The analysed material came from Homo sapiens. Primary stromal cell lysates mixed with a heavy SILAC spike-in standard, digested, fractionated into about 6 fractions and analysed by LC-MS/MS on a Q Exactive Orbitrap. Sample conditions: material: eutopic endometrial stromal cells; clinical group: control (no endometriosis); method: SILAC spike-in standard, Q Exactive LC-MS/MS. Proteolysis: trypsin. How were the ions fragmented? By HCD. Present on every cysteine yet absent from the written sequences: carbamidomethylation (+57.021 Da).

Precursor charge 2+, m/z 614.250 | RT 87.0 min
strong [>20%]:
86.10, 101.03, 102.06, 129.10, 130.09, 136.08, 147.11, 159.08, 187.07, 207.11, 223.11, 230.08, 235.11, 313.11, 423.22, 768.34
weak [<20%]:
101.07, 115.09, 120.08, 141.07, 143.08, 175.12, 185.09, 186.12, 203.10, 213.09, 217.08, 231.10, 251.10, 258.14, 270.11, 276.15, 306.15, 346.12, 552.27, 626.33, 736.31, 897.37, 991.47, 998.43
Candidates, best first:
1. [+43.0058]-GETESEEFEK - 90%
Modified residues: carbamylation on the N-terminus
Calculated mass: 1226.4939 Da
Source protein: Caldesmon (CALD1, Q05682)
Location: 544-553
Precursor neutral mass: 1226.485 Da
Ions assigned: 102.06: imm E, 768.34: y6, 101.03: b1, 147.11: y1, 423.22: y3, 230.08: b2, 129.10: y1-H2O, 130.09: y1-NH3, 313.11: b3-H2O, 258.14: y2-H2O, 276.15: y2, 552.27: y4, 120.08: imm F, 346.12: ESE internal, 998.43: y8